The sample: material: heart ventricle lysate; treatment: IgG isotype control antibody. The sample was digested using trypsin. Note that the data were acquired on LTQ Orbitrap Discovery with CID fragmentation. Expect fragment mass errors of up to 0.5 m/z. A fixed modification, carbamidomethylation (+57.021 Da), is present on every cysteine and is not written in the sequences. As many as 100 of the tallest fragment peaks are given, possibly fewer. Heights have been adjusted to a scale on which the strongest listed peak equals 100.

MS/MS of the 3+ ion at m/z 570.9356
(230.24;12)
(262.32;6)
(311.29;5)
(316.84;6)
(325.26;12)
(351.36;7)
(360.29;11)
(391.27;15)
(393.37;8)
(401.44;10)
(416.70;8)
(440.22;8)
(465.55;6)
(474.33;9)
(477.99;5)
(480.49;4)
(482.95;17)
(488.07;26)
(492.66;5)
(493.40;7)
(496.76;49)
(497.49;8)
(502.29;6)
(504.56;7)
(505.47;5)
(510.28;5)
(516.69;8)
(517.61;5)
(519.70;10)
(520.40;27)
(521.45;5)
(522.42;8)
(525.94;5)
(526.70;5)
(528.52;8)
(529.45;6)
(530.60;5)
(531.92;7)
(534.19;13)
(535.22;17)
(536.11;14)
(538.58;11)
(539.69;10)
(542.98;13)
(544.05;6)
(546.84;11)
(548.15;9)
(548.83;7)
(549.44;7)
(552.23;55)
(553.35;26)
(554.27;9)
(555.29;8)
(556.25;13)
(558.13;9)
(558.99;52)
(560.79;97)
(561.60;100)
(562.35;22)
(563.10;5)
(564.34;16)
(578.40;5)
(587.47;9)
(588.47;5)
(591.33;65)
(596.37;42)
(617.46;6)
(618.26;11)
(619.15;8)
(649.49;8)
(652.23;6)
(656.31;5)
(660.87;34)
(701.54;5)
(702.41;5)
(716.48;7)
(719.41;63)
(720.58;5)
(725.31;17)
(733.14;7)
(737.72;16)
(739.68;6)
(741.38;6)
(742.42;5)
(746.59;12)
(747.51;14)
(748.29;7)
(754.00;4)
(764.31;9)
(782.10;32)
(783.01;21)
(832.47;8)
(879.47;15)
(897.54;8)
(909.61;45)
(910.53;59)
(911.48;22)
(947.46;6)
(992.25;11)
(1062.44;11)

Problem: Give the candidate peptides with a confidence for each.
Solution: AHQQALDDLQAEEDK
ID confidence: confident, 99%

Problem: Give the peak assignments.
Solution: 560.79 = b10^2; 591.33 = y5; 719.41 = y6; 496.76 = b9^2; 596.37 = b11^2; 660.87 = b12^2; 520.40 = y4; 725.31 = b13^2; 391.27 = y3; 879.47 = b8; 325.26 = b6^2; 1062.44 = y9; 360.29 = y6^2; 474.33 = y8^2; 587.47 = b11-H2O^2; 440.22 = b8^2; 832.47 = y7; 416.70 = y7^2; 649.49 = b6; 531.92 = y9^2; 262.32 = y2; 502.29 = y4-H2O; 947.46 = y8; 521.45 = y4 M+1; 720.58 = y6 M+1